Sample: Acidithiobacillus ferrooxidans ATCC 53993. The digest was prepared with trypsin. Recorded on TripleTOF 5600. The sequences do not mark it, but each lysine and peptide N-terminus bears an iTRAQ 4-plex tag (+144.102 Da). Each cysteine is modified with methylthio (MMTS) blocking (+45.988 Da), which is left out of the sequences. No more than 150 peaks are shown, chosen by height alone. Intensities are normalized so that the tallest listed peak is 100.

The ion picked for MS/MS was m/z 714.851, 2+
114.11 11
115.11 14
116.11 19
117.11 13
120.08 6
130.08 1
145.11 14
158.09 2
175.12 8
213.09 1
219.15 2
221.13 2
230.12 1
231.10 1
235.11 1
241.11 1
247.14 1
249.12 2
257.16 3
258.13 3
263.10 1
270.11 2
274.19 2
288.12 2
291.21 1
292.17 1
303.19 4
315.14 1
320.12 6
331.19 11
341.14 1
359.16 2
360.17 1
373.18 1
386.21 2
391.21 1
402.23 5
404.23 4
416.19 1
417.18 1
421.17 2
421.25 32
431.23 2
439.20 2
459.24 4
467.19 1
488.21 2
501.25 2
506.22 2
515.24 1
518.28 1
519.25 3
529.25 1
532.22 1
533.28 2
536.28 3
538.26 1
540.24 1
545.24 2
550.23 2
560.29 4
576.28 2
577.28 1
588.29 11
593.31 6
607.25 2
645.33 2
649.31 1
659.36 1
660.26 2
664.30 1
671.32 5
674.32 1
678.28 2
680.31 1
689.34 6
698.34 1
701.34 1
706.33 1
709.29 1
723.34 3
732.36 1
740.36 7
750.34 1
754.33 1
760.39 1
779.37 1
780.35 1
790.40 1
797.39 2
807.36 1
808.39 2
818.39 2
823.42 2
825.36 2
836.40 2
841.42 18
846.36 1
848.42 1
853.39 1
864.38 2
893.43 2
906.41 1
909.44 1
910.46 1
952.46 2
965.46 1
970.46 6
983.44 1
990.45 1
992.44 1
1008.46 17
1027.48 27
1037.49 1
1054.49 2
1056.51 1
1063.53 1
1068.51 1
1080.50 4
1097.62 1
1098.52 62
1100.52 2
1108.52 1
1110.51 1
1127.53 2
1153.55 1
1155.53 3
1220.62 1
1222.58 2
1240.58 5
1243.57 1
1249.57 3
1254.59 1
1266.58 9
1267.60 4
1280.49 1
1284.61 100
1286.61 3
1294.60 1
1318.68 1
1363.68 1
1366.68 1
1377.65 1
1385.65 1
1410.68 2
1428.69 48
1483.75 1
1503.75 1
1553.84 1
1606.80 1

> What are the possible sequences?
WAGETFGDFVR
Estimated probability: 0.99

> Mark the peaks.
tag reporter at 114.11 | tag reporter at 115.11 | tag reporter at 116.11 | tag reporter at 117.11 | imm(F) at 120.08 | tag ion at 145.11 | y(1)-17 at 158.09 | y(1) at 175.12 | int. ET-18 at 213.09 | int. FV-28 at 219.15 | int. ET at 231.10 | int. DF-28 at 235.11 | int. FV at 247.14 | y(2)-17 at 257.16 | int. DF at 263.10 | y(2) at 274.19 | int. GET at 288.12 | a(1) at 303.19 | int. FGD at 320.12 | b(1) at 331.19 | b(2) at 402.23 | y(3)-17 at 404.23 | y(3) at 421.25 | b(3) at 459.24 | int. FGDF at 467.19 | y(4)-18 at 518.28 | y(4) at 536.28 | y(5)-17 at 576.28 | y(5)-17 isotope at 577.28 | b(4) at 588.29 | y(5) at 593.31 | b(5)-18 at 671.32 | b(5) at 689.34 | y(6)-17 at 723.34 | y(6) at 740.36 | b(6)-18 at 818.39 | y(7)-18 at 823.42 | b(6) at 836.40 | y(7) at 841.42 | b(7) at 893.43 | y(8)-18 at 952.46 | y(8) at 970.46 | b(8)-18 at 990.45 | b(8) at 1008.46 | y(9) at 1027.48 | y(10)-18 at 1080.50 | y(10) at 1098.52 | a(9) at 1127.53 | b(9) at 1155.53 | b(10) at 1254.59

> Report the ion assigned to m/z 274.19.
m/z: 274.19 | Ion: y(2) | Description: the last 2 residues (VR), charge 1+

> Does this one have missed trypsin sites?
The peptide contains none.